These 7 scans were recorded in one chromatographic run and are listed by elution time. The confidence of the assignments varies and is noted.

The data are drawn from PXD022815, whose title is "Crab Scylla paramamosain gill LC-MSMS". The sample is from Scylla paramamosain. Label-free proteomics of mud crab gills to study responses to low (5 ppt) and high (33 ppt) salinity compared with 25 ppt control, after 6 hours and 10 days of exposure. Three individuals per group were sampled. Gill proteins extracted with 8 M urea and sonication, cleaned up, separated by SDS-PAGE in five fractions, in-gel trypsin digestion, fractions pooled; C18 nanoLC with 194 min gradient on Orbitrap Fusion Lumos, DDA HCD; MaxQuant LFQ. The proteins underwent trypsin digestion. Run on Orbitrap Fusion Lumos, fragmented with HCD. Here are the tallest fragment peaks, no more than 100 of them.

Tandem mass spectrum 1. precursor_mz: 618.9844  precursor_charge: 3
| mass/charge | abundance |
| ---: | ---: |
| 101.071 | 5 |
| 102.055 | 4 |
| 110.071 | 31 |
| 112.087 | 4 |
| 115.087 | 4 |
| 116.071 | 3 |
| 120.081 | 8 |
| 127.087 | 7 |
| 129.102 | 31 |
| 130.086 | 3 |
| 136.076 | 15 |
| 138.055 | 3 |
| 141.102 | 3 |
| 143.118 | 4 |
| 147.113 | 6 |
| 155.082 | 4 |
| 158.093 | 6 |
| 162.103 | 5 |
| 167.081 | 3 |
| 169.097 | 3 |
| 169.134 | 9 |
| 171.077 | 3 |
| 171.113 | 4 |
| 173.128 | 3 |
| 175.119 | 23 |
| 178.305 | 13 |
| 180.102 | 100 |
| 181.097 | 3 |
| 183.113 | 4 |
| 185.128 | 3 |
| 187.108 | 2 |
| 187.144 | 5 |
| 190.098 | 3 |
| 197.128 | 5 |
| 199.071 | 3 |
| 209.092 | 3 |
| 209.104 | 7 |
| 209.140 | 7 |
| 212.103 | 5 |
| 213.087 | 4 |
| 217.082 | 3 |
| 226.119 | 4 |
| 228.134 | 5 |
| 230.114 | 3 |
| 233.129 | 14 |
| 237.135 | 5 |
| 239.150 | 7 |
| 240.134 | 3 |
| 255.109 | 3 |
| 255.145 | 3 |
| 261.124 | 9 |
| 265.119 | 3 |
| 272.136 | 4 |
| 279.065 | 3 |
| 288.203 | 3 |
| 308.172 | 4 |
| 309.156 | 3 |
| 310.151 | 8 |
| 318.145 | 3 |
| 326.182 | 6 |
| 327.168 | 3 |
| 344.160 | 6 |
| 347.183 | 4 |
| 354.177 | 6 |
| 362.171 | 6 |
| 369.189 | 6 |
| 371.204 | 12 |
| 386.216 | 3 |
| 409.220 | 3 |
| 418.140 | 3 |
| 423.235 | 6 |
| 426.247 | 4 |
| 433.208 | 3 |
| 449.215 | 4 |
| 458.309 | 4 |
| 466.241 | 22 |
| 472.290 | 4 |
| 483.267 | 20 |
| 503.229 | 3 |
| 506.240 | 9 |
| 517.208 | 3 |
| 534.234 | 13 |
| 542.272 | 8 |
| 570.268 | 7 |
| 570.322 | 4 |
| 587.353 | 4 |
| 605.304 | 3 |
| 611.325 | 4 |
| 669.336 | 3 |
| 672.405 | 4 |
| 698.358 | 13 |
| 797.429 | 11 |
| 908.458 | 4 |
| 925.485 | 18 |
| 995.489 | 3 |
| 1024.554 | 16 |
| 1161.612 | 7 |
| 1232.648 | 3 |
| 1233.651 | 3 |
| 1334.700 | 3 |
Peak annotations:
101.071	Imm-Q
110.071	Imm-H
112.087	Imm-R-NH3
136.076	Imm-Y
158.093	y1-NH3
175.119	y1
197.128	b2-CH4SO
233.129	a2
261.124	b2
272.136	y2-NH3
308.172	internal AHV
309.156	internal PPN
310.151	internal TAH
344.160	internal PYT-H2O
362.171	internal PYT
369.189	y3-NH3
386.216	y3
409.220	internal TAHV
433.208	internal PYTA
466.241	y4-NH3
483.267	y4
503.229	b4-H2O
570.268	internal PYTAH
611.325	y5
669.336	internal PYTAHV
698.358	y6
797.429	y7
908.458	y8-NH3
925.485	y8
1024.554	y9
1161.612	y10
1232.648	y11
1233.651	y11 M+1
Proposed peptide: LM[+15.9949]PYTAHVQVSQPPNR isolated at M+1
ID confidence: 95%
Other candidates: nothing close
Monoisotopic mass: 1852.9254 Da

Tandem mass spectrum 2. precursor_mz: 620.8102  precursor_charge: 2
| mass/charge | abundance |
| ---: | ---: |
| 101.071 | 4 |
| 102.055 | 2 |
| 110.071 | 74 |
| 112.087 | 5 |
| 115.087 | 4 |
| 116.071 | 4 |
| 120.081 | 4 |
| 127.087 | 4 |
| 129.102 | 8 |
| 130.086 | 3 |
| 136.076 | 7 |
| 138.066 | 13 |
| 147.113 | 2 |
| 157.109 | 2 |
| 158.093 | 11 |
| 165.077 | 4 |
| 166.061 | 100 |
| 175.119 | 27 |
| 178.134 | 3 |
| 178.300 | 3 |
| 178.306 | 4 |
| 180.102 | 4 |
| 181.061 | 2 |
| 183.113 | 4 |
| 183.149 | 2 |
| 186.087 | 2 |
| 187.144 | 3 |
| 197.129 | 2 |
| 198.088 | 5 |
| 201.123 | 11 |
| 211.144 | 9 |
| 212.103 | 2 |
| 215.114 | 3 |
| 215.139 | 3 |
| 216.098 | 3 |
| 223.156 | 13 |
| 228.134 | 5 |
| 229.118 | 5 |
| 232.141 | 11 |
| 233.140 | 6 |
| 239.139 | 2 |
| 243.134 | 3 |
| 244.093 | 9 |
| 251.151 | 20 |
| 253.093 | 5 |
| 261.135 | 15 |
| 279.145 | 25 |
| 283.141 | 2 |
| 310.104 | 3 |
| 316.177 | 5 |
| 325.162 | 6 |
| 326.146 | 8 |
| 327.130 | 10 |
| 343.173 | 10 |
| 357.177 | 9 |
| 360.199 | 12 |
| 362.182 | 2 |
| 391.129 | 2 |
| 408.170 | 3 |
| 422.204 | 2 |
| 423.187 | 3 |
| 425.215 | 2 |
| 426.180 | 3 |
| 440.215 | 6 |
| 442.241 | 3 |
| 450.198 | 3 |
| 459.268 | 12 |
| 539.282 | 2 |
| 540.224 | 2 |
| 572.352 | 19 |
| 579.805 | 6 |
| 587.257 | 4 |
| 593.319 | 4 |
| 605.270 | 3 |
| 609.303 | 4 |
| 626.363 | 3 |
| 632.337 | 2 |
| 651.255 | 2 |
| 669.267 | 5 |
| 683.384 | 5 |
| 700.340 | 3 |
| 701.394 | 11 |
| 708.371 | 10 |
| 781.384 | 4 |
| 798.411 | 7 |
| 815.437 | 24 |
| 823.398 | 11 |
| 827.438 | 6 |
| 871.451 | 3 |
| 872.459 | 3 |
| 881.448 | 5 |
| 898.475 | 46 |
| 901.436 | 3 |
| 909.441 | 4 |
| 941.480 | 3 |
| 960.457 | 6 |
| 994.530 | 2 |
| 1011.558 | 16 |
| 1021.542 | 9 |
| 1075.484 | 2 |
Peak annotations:
101.071	Imm-Q
102.055	Imm-E
110.071	Imm-H
112.087	Imm-R-NH3
138.066	a1
157.109	y1-H2O
158.093	y1-NH3
166.061	b1
175.119	y1
186.087	internal QG
215.114	y2-NH3
215.139	internal EL-CO
216.098	internal NE-CO
228.134	internal VQ
232.141	y2
243.134	internal EL
244.093	internal NE
251.151	a2
261.135	b2-H2O
279.145	b2
343.173	y3-NH3
357.177	internal NEL
360.199	y3
362.182	b3-CH4SO
391.129	internal M[+15.9949]NE
408.170	b3-H2O
426.180	b3
442.241	y4-NH3
459.268	y4
540.224	b4
572.352	y5
605.270	b5-CH4SO
651.255	b5-H2O
669.267	b5
683.384	y6-H2O
701.394	y6
798.411	y7-NH3
815.437	y7
898.475	y8-CH4SO
1011.558	y9-CH4SO
Proposed peptide: [+27.9949]-HLM[+15.9949]NELVQGR
ID confidence: 90%
Other candidates: nothing close
Monoisotopic mass: 1239.6030 Da

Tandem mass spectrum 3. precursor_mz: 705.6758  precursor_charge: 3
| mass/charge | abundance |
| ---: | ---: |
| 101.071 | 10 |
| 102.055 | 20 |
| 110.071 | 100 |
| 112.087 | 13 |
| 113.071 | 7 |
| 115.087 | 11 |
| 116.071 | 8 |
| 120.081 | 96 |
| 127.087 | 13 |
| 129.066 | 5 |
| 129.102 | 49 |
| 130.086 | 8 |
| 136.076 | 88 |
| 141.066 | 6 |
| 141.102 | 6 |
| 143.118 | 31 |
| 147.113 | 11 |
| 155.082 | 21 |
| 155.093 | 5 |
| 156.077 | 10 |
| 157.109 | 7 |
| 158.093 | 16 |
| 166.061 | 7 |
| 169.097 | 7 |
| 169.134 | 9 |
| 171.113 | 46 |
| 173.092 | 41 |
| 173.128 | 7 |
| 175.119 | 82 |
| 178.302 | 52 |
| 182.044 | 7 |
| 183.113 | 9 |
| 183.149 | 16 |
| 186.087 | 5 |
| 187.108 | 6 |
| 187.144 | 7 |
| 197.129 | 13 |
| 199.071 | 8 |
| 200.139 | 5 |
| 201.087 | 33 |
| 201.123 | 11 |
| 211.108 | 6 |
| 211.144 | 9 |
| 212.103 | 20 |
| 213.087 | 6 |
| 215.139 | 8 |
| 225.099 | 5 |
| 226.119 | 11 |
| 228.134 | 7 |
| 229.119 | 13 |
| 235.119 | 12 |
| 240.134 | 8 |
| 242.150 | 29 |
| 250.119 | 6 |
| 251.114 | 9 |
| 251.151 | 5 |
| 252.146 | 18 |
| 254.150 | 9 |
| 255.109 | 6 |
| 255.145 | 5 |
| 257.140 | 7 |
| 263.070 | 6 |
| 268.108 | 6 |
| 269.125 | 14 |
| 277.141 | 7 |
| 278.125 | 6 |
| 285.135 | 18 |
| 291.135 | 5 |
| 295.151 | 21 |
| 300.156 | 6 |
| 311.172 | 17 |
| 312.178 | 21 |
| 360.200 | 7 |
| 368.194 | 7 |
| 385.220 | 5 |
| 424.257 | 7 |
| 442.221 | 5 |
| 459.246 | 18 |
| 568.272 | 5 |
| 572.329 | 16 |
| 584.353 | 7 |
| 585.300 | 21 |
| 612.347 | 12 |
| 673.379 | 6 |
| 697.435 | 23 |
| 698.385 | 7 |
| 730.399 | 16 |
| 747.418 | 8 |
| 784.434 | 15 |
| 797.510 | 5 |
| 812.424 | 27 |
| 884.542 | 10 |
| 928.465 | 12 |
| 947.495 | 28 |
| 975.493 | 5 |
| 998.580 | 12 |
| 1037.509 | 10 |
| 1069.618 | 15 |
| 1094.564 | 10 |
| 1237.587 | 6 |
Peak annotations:
102.055	Imm-E
110.071	Imm-H
112.087	Imm-R-NH3
120.081	Imm-F
136.076	Imm-Y
157.109	y1-H2O
158.093	y1-NH3
173.092	a2
175.119	y1
187.144	internal TL-CO
197.129	internal TL-H2O
200.139	internal LN-CO
201.087	b2
201.123	internal EV-CO
211.108	internal EV-H2O
215.139	internal TL
228.134	internal LN
229.119	internal EV
257.140	internal FH-CO
263.070	internal DM[+15.9949]
285.135	internal FH
295.151	y2-NH3
300.156	b3
312.178	y2
385.220	internal VER
442.221	y3-NH3
459.246	y3
568.272	b5-NH3
572.329	y4
585.300	b5
673.379	y5
698.385	b6
730.399	y6
784.434	a7
812.424	b7
928.465	y8-CH4SO
947.495	a8
975.493	b8
1237.587	b10
Proposed peptide: AEVERLNYFDM[+15.9949]GTLFHR isolated at M+1
ID confidence: 99%
Other candidates: nothing close
Monoisotopic mass: 2113.0051 Da

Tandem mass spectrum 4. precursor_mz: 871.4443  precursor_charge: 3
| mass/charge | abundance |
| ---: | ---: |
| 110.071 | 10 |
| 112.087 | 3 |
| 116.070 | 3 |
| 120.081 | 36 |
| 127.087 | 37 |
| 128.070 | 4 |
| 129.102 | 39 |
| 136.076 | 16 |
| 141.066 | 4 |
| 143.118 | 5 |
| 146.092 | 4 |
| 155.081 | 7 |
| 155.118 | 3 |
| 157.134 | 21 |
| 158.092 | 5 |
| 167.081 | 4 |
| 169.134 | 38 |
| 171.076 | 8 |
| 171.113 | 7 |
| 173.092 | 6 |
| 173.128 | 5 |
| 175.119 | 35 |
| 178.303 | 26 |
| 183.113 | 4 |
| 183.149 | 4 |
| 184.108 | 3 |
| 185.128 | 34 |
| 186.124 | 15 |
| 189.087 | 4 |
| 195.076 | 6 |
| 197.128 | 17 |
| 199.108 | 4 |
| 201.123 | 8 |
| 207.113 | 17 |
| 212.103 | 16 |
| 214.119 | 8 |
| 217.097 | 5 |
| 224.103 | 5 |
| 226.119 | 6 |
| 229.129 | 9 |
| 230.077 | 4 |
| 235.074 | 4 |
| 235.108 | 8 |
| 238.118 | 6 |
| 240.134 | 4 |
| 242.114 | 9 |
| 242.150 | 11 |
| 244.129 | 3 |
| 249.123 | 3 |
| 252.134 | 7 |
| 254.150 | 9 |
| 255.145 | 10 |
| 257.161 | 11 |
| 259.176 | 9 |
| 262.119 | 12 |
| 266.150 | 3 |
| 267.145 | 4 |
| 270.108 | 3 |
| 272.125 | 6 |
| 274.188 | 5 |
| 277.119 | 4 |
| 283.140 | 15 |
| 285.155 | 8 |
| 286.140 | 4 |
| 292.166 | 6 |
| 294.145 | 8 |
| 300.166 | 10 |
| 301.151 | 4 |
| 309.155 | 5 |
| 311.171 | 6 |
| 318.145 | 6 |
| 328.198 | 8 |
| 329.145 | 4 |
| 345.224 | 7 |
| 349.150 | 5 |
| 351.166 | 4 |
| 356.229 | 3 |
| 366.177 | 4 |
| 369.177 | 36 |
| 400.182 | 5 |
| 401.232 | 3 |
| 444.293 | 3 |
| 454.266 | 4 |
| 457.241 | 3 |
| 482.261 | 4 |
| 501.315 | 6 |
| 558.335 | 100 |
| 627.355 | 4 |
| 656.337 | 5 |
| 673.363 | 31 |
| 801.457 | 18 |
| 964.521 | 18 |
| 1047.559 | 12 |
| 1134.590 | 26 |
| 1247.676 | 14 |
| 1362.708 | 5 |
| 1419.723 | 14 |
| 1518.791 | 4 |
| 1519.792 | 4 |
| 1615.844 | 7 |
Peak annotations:
112.087	Imm-R-NH3
120.081	Imm-F
136.076	Imm-Y
157.134	a2
158.092	y1-NH3
175.119	y1
185.128	b2
214.119	internal GGV
230.077	internal DGG
254.150	internal PVG
257.161	y2-NH3
272.125	internal VGD
274.188	y2
285.155	internal GGVA
286.140	internal GDI
301.151	internal KDG
311.171	internal NPV
328.198	y3-NH3
329.145	internal DGGV
345.224	y3
349.150	internal SFN
369.177	internal PVGD
401.232	y8^2
444.293	y4
482.261	b5-NH3
501.315	y5
558.335	y6
656.337	y7-NH3
673.363	y7
801.457	y8
964.521	y9
Proposed peptide: LADKATSFNPVGDISMYKDGGVAVR isolated at M+1
ID confidence: 90%
Other candidates: nothing close
Monoisotopic mass: 2610.3112 Da

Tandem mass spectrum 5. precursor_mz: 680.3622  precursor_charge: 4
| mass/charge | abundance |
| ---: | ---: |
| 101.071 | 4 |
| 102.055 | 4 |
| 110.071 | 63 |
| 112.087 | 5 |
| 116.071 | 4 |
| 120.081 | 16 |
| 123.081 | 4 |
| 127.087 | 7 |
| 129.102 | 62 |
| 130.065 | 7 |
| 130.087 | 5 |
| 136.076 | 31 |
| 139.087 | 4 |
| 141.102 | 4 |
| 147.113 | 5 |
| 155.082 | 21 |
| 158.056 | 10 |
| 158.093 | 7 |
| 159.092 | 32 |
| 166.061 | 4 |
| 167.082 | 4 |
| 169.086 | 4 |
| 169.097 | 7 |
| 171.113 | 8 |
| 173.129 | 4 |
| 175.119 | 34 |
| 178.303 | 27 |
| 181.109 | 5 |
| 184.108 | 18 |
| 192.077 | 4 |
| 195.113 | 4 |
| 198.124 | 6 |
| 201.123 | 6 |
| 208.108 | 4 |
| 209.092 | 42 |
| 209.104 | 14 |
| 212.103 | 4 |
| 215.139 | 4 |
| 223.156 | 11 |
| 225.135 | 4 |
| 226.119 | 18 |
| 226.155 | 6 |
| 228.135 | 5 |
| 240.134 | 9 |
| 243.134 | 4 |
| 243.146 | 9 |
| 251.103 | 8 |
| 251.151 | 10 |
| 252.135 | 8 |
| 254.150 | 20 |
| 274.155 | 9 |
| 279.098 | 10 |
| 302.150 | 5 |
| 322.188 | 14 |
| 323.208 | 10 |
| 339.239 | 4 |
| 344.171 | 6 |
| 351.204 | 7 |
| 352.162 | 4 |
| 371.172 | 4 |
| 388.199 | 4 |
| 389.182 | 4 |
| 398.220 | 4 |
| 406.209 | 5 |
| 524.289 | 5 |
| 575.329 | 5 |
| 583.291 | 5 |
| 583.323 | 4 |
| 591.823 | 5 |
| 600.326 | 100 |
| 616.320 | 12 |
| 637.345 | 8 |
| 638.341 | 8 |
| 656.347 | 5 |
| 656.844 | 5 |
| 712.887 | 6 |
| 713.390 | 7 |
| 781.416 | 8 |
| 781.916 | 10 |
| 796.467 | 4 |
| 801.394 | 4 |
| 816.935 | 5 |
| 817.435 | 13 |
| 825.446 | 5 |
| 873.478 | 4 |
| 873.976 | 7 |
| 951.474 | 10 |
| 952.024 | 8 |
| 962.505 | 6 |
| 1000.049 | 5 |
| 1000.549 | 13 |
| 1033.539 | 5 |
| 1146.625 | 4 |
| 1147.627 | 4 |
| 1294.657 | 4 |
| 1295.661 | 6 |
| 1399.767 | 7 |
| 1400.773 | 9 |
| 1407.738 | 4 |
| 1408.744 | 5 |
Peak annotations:
102.055	Imm-E
110.071	Imm-H
112.087	Imm-R-NH3
136.076	Imm-Y
158.093	y1-NH3
159.092	Imm-W
175.119	y1
208.108	y3-NH3^2
225.135	b2-H2O
226.119	b2-NH3
240.134	internal PAA
243.146	b2
252.135	internal PPG
254.150	internal PGV
322.188	internal LAH
344.171	y2-NH3
351.204	internal PPGV
388.199	b3-H2O
389.182	b3-NH3
406.209	b3
575.329	internal PGVLAH
591.823	y10^2
600.326	y5
656.347	y11^2
656.844	y11^2 M+1
712.887	y12^2
713.390	y12^2 M+1
781.416	y13^2
781.916	y13^2 M+1
816.935	y14^2
817.435	y14^2 M+1
873.478	y15^2
873.976	y15^2 M+1
951.474	y8-NH3
1000.049	y18^2
1000.549	y18^2 M+1
1294.657	y11-NH3
1295.661	y11-NH3 M+1
1407.738	y12-NH3
1408.744	y12-NH3 M+1
Proposed peptide: NKYDTPPGVLAHLETLPRDPAAWR isolated at M+1
ID confidence: 99%
Other candidates: nothing close
Monoisotopic mass: 2716.4085 Da

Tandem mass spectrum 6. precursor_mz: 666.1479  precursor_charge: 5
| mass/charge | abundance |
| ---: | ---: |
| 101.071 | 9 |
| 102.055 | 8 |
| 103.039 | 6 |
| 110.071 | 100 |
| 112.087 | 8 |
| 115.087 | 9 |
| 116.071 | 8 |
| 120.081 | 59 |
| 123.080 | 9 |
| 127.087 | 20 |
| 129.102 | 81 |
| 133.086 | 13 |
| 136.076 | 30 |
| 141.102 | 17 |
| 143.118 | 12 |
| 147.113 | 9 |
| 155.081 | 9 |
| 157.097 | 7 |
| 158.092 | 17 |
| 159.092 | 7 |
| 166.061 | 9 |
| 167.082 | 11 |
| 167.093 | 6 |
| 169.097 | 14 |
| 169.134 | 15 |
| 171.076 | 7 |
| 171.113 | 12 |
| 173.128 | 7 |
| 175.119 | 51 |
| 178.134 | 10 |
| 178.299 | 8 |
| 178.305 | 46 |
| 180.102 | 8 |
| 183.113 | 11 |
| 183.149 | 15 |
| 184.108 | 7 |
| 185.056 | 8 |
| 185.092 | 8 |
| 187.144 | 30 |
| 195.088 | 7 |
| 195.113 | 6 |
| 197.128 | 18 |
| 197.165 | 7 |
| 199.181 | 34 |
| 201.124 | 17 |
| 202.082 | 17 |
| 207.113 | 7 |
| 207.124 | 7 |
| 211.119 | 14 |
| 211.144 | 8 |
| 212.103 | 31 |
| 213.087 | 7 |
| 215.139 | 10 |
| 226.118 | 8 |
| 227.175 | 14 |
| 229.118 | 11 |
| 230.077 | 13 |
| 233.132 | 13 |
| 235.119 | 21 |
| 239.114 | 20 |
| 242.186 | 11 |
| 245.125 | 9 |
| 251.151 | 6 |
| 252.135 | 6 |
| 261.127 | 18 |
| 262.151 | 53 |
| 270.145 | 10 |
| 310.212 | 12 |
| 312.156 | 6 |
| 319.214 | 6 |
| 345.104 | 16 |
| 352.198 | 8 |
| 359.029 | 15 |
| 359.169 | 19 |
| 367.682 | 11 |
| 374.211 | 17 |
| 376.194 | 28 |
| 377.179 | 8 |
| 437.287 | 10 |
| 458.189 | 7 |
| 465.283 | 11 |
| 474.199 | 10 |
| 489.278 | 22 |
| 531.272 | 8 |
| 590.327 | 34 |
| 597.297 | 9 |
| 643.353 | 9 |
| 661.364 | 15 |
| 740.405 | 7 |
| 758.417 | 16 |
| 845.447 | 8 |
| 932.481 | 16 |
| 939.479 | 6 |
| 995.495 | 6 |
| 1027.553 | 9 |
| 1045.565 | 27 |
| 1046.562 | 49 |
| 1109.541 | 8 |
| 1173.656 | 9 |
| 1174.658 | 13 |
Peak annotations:
110.071	Imm-H
112.087	Imm-R-NH3
120.081	Imm-F
158.092	y1-NH3
175.119	y1
199.181	a2
227.175	b2
245.125	y2-NH3
252.135	internal PAT-H2O
262.151	y2
270.145	internal PAT
310.212	b3-H2O
345.104	internal DND
352.198	internal ITH
359.169	y3-NH3
374.211	internal IM[+15.9949]L
376.194	y3
437.287	a4
458.189	internal LDND
465.283	b4
474.199	internal PNFN[+0.9840]
489.278	y4
590.327	y5
643.353	y6-H2O
661.364	y6
740.405	y7-H2O
758.417	y7
845.447	y8
932.481	y9
995.495	b9
1027.553	y10-H2O
1045.565	y10
1109.541	b10
1173.656	y11
Proposed peptide: IITHPNFN[+0.9840]GNTLDNDIM[+15.9949]LIKLSSPATLNSR
ID confidence: 80%
Other candidates: IITHPN[+0.9840]FNGNTLDNDIM[+15.9949]LIKLSSPATLNSR (prob. 15%)
The peaks do not settle the modification site.

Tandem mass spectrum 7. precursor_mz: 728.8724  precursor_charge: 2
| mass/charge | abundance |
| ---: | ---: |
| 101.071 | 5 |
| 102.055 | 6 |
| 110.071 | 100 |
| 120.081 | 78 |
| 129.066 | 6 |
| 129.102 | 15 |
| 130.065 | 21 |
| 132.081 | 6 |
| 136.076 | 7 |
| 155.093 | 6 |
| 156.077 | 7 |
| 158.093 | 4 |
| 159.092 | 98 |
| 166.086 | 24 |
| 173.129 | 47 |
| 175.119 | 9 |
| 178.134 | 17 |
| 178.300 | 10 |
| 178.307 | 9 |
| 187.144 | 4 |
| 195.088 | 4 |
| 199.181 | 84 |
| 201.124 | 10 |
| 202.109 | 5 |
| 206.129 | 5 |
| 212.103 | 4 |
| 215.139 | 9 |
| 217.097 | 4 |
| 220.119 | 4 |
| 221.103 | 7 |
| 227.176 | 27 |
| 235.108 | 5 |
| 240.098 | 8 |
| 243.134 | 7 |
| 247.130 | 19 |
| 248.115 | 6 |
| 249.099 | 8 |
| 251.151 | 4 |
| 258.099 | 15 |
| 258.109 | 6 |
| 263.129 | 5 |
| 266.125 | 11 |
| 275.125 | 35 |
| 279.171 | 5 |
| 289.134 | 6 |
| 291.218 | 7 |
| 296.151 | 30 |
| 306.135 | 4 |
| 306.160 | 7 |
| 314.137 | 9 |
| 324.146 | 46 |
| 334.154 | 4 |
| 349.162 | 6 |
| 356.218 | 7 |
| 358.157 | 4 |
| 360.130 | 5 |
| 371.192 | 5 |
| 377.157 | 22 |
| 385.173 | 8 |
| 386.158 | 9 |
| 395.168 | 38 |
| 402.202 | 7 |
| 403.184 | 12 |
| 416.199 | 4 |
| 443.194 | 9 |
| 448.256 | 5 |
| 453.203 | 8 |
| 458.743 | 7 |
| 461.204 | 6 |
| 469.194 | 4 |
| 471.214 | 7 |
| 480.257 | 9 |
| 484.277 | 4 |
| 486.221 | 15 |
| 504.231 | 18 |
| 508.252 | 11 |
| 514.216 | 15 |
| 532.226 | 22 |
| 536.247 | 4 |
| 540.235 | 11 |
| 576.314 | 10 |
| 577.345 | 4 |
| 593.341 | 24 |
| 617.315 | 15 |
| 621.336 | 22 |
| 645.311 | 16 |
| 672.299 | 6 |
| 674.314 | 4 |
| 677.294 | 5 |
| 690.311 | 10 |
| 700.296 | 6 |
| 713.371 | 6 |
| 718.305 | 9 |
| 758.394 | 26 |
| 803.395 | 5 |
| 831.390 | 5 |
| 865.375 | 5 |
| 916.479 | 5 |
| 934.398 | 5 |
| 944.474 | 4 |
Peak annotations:
101.071	Imm-Q
102.055	Imm-E
110.071	Imm-H
120.081	Imm-F
159.092	Imm-W
166.086	y1
199.181	a2
227.176	b2
279.171	y2
356.218	b3
371.192	internal LEQ
377.157	internal EQH-H2O
395.168	internal EQH
403.184	internal QHH
461.204	internal HHW
471.214	internal HWF
484.277	b4
508.252	internal LEQH
532.226	internal EQHH
593.341	a5
621.336	b5
758.394	b6
916.479	a7
944.474	b7
Proposed peptide: LLEQHHWFSLF
ID confidence: 65%
Other candidates: another sequence or form (prob. 35%)